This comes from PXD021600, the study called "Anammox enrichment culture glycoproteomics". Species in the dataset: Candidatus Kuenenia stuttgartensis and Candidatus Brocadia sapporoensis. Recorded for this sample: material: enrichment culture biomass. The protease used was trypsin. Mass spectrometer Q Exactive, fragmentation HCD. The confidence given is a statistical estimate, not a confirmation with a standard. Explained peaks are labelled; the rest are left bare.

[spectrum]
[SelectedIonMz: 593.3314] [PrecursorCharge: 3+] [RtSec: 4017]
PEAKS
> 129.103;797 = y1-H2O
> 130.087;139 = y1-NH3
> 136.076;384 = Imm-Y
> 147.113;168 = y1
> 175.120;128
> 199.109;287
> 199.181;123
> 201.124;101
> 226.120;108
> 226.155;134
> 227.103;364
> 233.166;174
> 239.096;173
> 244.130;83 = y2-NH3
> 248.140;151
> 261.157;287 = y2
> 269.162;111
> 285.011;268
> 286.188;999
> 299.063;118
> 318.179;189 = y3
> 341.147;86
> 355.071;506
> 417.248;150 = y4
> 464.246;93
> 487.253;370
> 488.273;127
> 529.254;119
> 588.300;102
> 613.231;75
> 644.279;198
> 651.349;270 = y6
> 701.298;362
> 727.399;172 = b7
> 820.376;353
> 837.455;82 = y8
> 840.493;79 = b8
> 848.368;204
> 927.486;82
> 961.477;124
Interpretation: KLAEDIGLTSVYAVGNK (confidence 0.99)
Precursor mass error: +5.7 ppm; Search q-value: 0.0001; Organism: Kuenenia stuttgartiensis; Residues the ladder does not order: K1-G7, S10-V11, Y12-A13